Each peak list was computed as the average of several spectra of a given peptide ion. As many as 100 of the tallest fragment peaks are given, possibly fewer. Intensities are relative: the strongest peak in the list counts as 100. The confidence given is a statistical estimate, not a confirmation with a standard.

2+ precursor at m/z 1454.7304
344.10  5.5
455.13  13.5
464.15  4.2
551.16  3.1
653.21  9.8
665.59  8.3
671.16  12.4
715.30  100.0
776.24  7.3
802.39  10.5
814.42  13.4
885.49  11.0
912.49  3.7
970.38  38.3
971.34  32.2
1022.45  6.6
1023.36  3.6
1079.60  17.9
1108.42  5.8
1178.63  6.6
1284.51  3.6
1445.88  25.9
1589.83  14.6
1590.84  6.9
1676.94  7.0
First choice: EITESELQQSSSPNAEVGHAVPSISLAK (90%)
Order taken from the database: E1-T3, E4-L7, Q8-S11, P13-E16, P22-K28
Annotation: y7+ at 715.30 | y8+ at 814.42 | y9+ at 885.49 | y10+ at 1022.45 | y11+ at 1079.60 | y12+ at 1178.63 | y16+ at 1589.83 | y17+ at 1676.94 | b3+ at 344.10 | b7+ at 802.39 | b4-H2O+ at 455.13 | b6-H2O+ at 671.16 | b8-H2O+ at 912.49 | p-H2O++ at 1445.88 | y10+ 13C at 1023.36 | y16+ 13C at 1590.84

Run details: The sample material stems from Zea mays. Dissociation method: HCD. MS2 resolution: low (0.5 m/z tolerance).